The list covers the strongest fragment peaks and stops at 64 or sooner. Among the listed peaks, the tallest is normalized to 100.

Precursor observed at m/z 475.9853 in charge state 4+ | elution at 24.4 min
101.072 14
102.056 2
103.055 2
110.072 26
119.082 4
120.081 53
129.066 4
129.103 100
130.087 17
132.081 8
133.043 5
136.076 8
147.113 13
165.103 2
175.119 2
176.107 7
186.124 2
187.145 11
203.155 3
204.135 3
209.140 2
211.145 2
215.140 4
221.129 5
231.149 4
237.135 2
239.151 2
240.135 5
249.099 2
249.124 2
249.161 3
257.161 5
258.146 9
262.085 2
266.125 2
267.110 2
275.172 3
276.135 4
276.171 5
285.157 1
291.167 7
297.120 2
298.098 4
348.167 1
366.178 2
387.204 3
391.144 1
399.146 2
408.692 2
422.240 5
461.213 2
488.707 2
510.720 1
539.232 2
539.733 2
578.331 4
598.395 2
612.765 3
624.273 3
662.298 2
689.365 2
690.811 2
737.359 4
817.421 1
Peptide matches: {"[Carbamidomethyl]-VFTC[Carbamidomethyl]HVEHQQGVFQK": "35%"}
Fragment annotation: 101.072 = imm(Q), 102.056 = imm(E), 110.072 = imm(H), 120.081 = imm(F), 129.103 = a1, 130.087 = y1-NH3, 133.043 = imm(C(cam)), 147.113 = y1, 209.140 = internal HV-CO, 221.129 = internal FT-CO, 237.135 = internal HV, 249.099 = internal EH-H2O, 249.124 = internal FT, 257.161 = y2-H2O, 258.146 = y2-NH3, 262.085 = internal TC[Carbamidomethyl], 266.125 = internal HQ, 267.110 = internal EH, 275.172 = y2, 276.135 = internal FQ, 276.171 = a2, 285.157 = internal QGV, 298.098 = internal C[Carbamidomethyl]H, 348.167 = internal HVE-H2O, 366.178 = internal HVE, 387.204 = b3-H2O, 399.146 = internal TC[Carbamidomethyl]H, 422.240 = y3, 578.331 = y5, 662.298 = b10²⁺, 689.365 = y6-NH3, 690.811 = b11²⁺, 817.421 = y7-NH3

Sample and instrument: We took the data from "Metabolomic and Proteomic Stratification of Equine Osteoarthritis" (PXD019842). The analysed material came from Equus caballus. Synovial fluid from horses with varying osteoarthritis severity was analysed by label-free proteomics, both native and after ProteoMiner depletion. The study aims to find protein markers that stratify osteoarthritis severity. Experimental condition: material: synovial fluid; extract: native (no depletion). enzyme=trypsin. Instrument = Q Exactive.